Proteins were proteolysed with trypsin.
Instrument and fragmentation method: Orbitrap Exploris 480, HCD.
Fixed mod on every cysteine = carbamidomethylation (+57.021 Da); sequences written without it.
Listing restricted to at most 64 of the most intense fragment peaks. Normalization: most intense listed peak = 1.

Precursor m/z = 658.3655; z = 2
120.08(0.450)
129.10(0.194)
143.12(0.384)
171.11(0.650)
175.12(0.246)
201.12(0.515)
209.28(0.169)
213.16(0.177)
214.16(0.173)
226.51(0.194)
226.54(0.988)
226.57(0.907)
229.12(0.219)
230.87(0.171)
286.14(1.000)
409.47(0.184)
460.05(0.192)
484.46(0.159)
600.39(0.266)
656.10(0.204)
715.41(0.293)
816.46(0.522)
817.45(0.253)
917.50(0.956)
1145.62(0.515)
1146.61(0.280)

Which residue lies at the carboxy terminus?
Arginine (R)

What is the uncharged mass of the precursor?
The neutral mass is 1314.716 Da, from (m/z − 1.00728) × 2.

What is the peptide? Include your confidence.
AVDITTDLNVVR (0.99)

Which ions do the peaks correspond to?
143.12  a2
171.11  b2
175.12  y1
201.12  internal DI-CO
229.12  internal DI
286.14  b3
600.39  y5
715.41  y6
816.46  y7
917.50  y8
1145.62  y10

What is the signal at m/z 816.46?
m/z 816.46 is y7: the last 7 residues (TDLNVVR), charge 1+.

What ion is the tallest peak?
m/z 286.14 is identified as b3, representing the first 3 residues (AVD), charge 1+.